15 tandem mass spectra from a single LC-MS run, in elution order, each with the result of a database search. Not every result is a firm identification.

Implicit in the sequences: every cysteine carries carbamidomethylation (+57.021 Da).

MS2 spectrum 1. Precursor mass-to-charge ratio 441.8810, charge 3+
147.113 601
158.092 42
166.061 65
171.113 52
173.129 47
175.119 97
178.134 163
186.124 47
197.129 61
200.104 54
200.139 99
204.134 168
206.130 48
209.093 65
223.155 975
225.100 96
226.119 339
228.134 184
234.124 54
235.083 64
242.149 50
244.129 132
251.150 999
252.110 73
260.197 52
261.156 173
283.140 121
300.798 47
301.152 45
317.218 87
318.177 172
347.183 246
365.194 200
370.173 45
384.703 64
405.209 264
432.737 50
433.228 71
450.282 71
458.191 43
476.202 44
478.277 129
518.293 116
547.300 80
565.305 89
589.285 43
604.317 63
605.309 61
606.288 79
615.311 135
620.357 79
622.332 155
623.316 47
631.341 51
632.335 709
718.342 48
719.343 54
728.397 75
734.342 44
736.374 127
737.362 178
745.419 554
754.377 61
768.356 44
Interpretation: NHSHLQCEIGK isolated at M+1
Estimated probability: 0.90
Calculated mass: 1321.6197 Da | Matched intensity: 14% | Order not shown by the fragments: N1-H2, S3-H4, C7-E8
Ions assigned: y1 147.113, y2-18 186.124, y2 204.134, b2-17 235.083, b2 252.110, y3 317.218, b4-18 458.191, b4 476.202, b5 589.285, y5 606.288, y6 734.342

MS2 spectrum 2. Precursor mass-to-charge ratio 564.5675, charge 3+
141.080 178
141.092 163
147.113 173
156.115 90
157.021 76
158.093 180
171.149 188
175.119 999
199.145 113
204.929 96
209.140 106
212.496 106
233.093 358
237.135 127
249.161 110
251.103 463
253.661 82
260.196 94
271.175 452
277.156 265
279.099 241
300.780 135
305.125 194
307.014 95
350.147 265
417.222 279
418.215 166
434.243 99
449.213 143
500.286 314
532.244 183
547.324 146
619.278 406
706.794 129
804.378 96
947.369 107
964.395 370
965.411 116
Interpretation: YDPDHVCNASDNAGR isolated at M+1
Estimated probability: 0.90
Calculated mass: 1689.6801 Da | Matched intensity: 51% | Order not shown by the fragments: Y1-D2, P3-V6, C7-A9, N12-G14
Ions assigned: y1-17 158.093, y1 175.119, internal HV-28 209.140, internal HV 237.135, a2 251.103, b2 279.099, internal PDH 350.147, y4 417.222, internal PDHV 449.213, y5 532.244, y6 619.278, y13^2 706.794, y9-17 947.369, y9 964.395

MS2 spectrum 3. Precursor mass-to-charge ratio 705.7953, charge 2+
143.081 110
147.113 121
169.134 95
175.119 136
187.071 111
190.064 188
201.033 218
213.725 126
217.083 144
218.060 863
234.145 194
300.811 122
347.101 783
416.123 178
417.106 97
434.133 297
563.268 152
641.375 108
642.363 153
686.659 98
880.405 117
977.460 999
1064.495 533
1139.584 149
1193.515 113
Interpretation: CGESPVW(diox)EEASK
Estimated probability: 0.85
Calculated mass: 1409.5769 Da | Matched intensity: 75% | Order not shown by the fragments: C1-G2, V6-W7, E8-A10
Ions assigned: y1 147.113, internal GE 187.071, a2 190.064, internal ES 217.083, b2 218.060, y2 234.145, b3 347.101, b4-18 416.123, b4 434.133, y5 563.268, y7 880.405, y8 977.460, y9 1064.495

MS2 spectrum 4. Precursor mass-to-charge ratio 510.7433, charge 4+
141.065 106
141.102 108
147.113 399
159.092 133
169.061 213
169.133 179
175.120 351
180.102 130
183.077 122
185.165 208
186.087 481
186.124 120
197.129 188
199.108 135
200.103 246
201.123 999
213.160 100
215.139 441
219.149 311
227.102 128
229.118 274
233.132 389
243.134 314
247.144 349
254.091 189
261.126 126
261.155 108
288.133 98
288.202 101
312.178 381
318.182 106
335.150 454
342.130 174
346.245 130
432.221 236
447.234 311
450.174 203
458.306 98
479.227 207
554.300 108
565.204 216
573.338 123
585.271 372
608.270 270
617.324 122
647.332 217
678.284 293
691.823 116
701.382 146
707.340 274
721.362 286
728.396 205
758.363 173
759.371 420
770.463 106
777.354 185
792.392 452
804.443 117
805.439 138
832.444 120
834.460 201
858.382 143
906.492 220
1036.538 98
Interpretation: VFANPEDCAGFGKGEN(deam)AKK
Estimated probability: 0.95
Calculated mass: 2038.9418 Da | Matched intensity: 15% | Order not shown by the fragments: V1-F2, P5-E6, D7-C8, G10-F11, G12-K13, G14-N16, A17-K18
Ions assigned: y1 147.113, a2 219.149, b2 247.144, b3 318.182, y3 346.245, b4 432.221, y11^2 554.300, y6 647.332, y13^2 691.823, y8 832.444, y10 1036.538

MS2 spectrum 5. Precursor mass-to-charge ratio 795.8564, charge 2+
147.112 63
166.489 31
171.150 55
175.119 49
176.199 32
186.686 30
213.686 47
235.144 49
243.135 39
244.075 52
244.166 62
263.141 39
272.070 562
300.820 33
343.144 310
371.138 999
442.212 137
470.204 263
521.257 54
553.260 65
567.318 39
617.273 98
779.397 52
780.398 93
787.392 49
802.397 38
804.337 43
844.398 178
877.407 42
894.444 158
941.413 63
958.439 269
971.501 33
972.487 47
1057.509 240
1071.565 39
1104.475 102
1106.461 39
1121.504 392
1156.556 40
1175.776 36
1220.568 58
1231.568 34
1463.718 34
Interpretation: CQ(-nh3)VVYNGGIM(ox)GHEK
Estimated probability: 0.75
Ions assigned: y1 147.112, internal VY-28 235.144, a2 244.075, internal VY 263.141, b2 272.070, a3 343.144, b3 371.138, a4 442.212, b4 470.204, y5 617.273, y8-64 780.398, b7 804.337, y8 844.398, y9-64 894.444, y9-17 941.413, y9 958.439, y10-64 1057.509, y10-17 1104.475, y10 1121.504, y11 1220.568

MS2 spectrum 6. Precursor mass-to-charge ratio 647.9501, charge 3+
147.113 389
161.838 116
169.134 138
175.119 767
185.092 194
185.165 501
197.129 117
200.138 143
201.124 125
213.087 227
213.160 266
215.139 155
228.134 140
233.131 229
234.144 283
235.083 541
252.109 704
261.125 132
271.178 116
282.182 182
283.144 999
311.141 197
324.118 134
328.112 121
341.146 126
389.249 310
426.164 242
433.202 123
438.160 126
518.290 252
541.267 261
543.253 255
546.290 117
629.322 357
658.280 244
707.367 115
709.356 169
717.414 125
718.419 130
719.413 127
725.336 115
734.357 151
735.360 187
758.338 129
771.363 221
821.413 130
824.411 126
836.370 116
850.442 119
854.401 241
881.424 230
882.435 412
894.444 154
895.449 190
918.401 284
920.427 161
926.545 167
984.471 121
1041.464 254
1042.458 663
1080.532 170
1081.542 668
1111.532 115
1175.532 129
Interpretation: FYDPDQGTVM(ox)IDGHDSK isolated at M+1
Estimated probability: 0.99
Calculated mass: 1939.8258 Da | Matched intensity: 26% | Order not shown by the fragments: F1-Y2, P4-Q6, G7-V9, G13-D15
Ions assigned: y1 147.113, y2 234.144, a2 283.144, b2 311.141, internal DPD 328.112, internal PDQ 341.146, b3 426.164, y5 543.253, y6 658.280, y14^2 758.338, y7 771.363, y8-64 854.401, y8 918.401, y11-64 1111.532, y11 1175.532

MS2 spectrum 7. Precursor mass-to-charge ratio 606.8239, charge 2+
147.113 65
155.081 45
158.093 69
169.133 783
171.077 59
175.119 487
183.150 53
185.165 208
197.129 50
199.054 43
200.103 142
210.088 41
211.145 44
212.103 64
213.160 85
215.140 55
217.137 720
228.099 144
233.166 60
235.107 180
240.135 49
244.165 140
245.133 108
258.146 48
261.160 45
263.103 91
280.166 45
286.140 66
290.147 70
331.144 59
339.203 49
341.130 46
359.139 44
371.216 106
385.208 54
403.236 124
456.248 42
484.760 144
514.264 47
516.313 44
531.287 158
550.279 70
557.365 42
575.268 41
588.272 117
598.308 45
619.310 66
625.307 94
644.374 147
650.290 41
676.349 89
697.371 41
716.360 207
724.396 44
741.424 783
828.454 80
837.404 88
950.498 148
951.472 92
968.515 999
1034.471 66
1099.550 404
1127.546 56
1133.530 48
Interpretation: IMGT(-h2o)SPLQIDR
Estimated probability: 0.85
Calculated mass: 1211.6332 Da | Matched intensity: 61% | Order not shown by the fragments: none
Ions assigned: y1-17 158.093, internal T(-h2o)S 171.077, y1 175.119, internal PL-28 183.150, internal GT(-h2o)S-18 210.088, internal PL 211.145, a2 217.137, internal GT(-h2o)S 228.099, b2 245.133, y2 290.147, internal PLQ 339.203, internal MGT(-h2o)S 359.139, y6^2 371.216, y3 403.236, y8^2 456.248, y9^2 484.760, y4-17 514.264, y4 531.287, y10^2 550.279, precursor-17^2 598.308, y5 644.374, y6-17 724.396, y6 741.424, y7 828.454, y9-18 950.498, y9-17 951.472, y9 968.515, y10 1099.550

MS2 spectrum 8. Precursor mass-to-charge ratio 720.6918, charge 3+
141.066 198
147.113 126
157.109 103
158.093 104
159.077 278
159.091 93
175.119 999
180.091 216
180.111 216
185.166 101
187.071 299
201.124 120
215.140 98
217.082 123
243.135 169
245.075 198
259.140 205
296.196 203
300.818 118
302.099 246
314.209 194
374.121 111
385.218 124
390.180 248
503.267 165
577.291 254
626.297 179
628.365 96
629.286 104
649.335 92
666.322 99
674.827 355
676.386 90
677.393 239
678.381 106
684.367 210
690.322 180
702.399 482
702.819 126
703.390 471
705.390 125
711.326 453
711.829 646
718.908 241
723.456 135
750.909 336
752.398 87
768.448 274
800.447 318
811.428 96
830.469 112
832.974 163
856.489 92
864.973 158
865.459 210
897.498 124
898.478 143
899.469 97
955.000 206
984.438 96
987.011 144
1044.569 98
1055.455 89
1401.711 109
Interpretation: GEDEEVM(ox)VNNFRPLQPLR isolated at M+1
Estimated probability: 0.90
Calculated mass: 2158.0477 Da | Matched intensity: 33% | Order not shown by the fragments: G1-E2, V8-R12, P13-L17
Ions assigned: y1-18 157.109, y1-17 158.093, a2 159.077, y1 175.119, b2 187.071, b3 302.099, internal EDE 374.121, y11^2 677.393, y12-64^2 718.908, y6 723.456, y12^2 750.909, y13-64^2 768.448, y13^2 800.447, y14^2 864.973, y16-64^2 955.000, y16^2 987.011

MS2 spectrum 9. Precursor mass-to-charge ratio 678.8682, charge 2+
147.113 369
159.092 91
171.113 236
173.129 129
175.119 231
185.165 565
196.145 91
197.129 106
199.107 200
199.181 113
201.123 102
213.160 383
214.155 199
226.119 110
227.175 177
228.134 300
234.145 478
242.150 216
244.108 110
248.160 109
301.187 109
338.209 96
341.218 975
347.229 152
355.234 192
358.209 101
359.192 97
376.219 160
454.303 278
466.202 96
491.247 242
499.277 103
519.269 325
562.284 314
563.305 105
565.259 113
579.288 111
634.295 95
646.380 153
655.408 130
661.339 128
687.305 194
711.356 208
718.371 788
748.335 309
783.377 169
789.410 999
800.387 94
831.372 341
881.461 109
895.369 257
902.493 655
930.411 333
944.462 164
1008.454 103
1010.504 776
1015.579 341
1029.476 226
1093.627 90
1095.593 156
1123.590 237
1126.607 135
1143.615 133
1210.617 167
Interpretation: GWVRPDLGELSK
Estimated probability: 0.99
Calculated mass: 1355.7197 Da | Matched intensity: 20% | Order not shown by the fragments: G1-W2, V3-R4, P5-D6, L7-G8
Ions assigned: y1 147.113, W immonium 159.092, y2 234.145, b2 244.108, y3 347.229, b4 499.277, y6 646.380, b6 711.356, b8 881.461, b9 1010.504, a10 1095.593, b10 1123.590, b11 1210.617

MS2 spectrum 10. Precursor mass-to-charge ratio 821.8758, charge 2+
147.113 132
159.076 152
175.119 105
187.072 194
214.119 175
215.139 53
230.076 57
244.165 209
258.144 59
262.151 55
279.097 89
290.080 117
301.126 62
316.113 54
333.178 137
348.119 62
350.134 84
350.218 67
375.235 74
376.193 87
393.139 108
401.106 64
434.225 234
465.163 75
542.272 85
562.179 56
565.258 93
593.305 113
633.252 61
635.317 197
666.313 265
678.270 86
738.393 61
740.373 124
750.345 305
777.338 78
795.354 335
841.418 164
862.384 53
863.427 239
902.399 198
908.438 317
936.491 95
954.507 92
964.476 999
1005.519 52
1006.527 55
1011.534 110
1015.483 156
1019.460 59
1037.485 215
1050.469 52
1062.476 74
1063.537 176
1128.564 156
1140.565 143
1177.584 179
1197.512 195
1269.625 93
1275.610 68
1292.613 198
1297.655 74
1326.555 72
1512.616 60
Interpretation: DAYDNVTIDMELSR isolated at M+1
Estimated probability: 0.99
Calculated mass: 1640.7352 Da | Matched intensity: 38% | Order not shown by the fragments: D1-A2, M10-E11
Ions assigned: a2 159.076, y1 175.119, b2 187.072, y2 262.151, b3 350.134, y3 375.235, internal YDN 393.139, b4 465.163, b5-17 562.179, y5 635.317, b6 678.270, y6 750.345, y7 863.427, y8 964.476, y9 1063.537, y10 1177.584, y11 1292.613

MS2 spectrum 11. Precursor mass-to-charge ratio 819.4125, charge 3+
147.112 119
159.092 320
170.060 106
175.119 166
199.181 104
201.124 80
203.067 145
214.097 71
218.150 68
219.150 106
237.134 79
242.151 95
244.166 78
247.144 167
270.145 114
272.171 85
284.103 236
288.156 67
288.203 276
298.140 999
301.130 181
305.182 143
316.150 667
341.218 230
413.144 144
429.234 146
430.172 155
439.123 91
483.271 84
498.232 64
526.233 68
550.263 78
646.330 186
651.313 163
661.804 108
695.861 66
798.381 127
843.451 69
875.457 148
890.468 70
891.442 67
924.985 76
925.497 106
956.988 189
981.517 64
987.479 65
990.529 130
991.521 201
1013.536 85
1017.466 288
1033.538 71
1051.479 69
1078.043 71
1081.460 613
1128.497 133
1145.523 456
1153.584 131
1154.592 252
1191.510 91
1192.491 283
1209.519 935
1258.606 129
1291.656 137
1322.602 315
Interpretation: WNELYTEVLGRPTTLSETM(ox)AK isolated at M+1
Estimated probability: 0.85
Calculated mass: 2454.2101 Da | Matched intensity: 28% | Order not shown by the fragments: W1-N2, T6-S16, E17-M19
Ions assigned: y1 147.112, W immonium 159.092, y2-17 201.124, y2 218.150, b2-17 284.103, y5^2 298.140, b2 301.130, b3-17 413.144, b3 430.172, b4-17 526.233, y16^2 875.457, y17-64^2 924.985, y17^2 956.988, y18^2 1013.536, b8-18 1017.466, y19^2 1078.043

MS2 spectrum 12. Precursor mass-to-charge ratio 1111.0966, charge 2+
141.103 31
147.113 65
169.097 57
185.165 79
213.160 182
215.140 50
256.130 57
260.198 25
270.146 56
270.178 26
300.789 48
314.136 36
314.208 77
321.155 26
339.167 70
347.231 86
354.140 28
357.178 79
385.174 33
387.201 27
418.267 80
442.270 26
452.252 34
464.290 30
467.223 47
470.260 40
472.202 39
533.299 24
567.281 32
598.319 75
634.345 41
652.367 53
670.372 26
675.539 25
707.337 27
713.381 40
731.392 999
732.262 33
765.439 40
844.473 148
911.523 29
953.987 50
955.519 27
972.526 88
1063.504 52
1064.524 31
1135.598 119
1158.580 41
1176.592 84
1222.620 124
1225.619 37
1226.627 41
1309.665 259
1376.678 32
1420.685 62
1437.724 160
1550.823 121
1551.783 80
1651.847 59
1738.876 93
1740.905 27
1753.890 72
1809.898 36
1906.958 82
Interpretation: VLTPASTLQSSYQIPSEASIK isolated at M+1
Estimated probability: 0.99
Calculated mass: 2219.1685 Da | Matched intensity: 80% | Order not shown by the fragments: V1-L2, S16-E17
Ions assigned: internal PA-28 141.103, y1 147.113, internal PA 169.097, a2 185.165, b2 213.160, internal LT 215.140, internal PAS 256.130, y2 260.198, internal TPA 270.146, internal PSE 314.136, b3 314.208, y3 347.231, internal TPAS 357.178, internal PSEA 385.174, y4 418.267, b5-18 464.290, internal PASTL 470.260, internal PSEAS 472.202, internal PASTLQ 598.319, y6 634.345, b7-18 652.367, b7 670.372, y7-18 713.381, y7 731.392, b8-18 765.439, y8 844.473, b9 911.523, y18^2 953.987, y9-17 955.519, y9 972.526, y10 1135.598, y11 1222.620, y12 1309.665, b13 1376.678, y13-17 1420.685, y13 1437.724, y14 1550.823, y15 1651.847, y16 1738.876, y17 1809.898, y18 1906.958

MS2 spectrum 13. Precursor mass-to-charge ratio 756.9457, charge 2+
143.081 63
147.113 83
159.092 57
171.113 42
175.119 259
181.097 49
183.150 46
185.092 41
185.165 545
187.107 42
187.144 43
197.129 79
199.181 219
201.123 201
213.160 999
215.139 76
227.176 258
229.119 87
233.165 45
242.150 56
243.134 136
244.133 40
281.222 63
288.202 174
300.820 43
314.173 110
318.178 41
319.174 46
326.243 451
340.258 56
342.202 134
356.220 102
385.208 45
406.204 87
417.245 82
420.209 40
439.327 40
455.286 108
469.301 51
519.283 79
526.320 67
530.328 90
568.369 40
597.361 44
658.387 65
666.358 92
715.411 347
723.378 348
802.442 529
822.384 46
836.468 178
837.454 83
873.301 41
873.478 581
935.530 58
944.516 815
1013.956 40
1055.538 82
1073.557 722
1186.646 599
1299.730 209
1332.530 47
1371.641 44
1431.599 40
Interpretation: VLILEAASGQIELR isolated at M+1
Estimated probability: 0.99
Calculated mass: 1510.8719 Da | Matched intensity: 75% | Order not shown by the fragments: V1-L2
Ions assigned: internal AA 143.081, y1 175.119, a2 185.165, internal LI-28 199.181, b2 213.160, internal LE-28 215.139, internal LI 227.176, internal QI 242.150, internal LE 243.134, y2 288.202, internal LEA 314.173, b3 326.243, internal LIL 340.258, internal ILE 356.220, internal LEAA 385.208, y3 417.245, b4 439.327, internal LILE 469.301, y4 530.328, b5 568.369, y5 658.387, y6 715.411, y7 802.442, y8 873.478, y9 944.516, y10-18 1055.538, y10 1073.557, y11 1186.646, y12 1299.730

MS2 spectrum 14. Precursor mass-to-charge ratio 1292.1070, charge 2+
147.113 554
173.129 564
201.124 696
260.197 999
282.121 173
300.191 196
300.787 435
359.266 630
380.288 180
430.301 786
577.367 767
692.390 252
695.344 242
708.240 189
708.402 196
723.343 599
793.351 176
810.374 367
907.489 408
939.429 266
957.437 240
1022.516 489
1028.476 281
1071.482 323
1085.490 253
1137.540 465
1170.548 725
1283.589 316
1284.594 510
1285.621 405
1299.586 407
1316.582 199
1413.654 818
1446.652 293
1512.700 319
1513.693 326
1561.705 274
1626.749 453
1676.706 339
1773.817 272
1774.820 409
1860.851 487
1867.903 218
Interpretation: SIVNN(deam)GHSFNVEFDDSQDFAVLK
Estimated probability: 0.95
Calculated mass: 2582.1925 Da | Matched intensity: 88% | Order not shown by the fragments: S1-I2, N5-H7, S16-Q17
Ions assigned: y1 147.113, a2 173.129, b2 201.124, y2 260.197, internal GHS 282.121, b3 300.191, y3 359.266, y4 430.301, y5 577.367, y6 692.390, a7 695.344, b7 723.343, b8-17 793.351, b8 810.374, y8 907.489, b9-18 939.429, b9 957.437, y9 1022.516, b10 1071.482, y19^2 1085.490, y10 1137.540, b11 1170.548, precursor-17^2 1283.589, y11 1284.594, b12 1299.586, y12 1413.654, b13 1446.652, y13 1512.700, y13+i 1513.693, b14 1561.705, y14 1626.749, b15 1676.706, y15 1773.817, y15+i 1774.820, y16 1860.851

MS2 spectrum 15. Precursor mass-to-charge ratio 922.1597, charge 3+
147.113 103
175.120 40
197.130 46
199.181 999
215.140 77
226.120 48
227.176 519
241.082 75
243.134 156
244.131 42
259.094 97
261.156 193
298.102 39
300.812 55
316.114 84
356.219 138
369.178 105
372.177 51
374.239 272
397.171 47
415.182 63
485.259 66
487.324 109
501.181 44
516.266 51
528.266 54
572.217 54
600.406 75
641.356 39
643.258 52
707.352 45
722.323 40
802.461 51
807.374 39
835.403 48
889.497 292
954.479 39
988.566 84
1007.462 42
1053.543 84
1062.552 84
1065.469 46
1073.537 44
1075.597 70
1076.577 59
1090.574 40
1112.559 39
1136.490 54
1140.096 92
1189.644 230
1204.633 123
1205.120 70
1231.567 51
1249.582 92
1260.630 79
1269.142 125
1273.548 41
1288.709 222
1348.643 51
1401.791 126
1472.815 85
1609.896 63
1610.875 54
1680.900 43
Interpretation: LIEEGVQNAEAHAIVNSVSSDLILNK isolated at M+1
Estimated probability: 0.99
Calculated mass: 2762.4450 Da | Matched intensity: 77% | Order not shown by the fragments: G5-V6, Q7-A9, E10-A11, S20-D21
Ions assigned: y1 147.113, a2 199.181, internal IE-28 215.140, b2 227.176, internal EE-18 241.082, internal IE 243.134, y2-17 244.131, internal EE 259.094, y2 261.156, internal EEG-18 298.102, internal EEG 316.114, b3 356.219, internal IEE 372.177, y3 374.239, internal EEGV 415.182, b4 485.259, y4 487.324, y5 600.406, b6 641.356, y7 802.461, y8 889.497, b9 954.479, y9 988.566, y20-17^2 1053.543, b21-18^2 1073.537, y10 1075.597, y22^2 1140.096, y11 1189.644, y23^2 1204.633, y24-17^2 1260.630, y24^2 1269.142, y12 1288.709, y13 1401.791, y14 1472.815, y15 1609.896

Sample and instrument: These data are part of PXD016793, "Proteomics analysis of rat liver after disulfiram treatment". The material is from Rattus norvegicus. The sample: strain: Sprague-Dawley; material: liver; treatment: none (standard diet alone); dose: 0 mg/kg body weight; medium: standard diet; time: 12 weeks. The protease here was trypsin. Instrument: Q Exactive, HCD.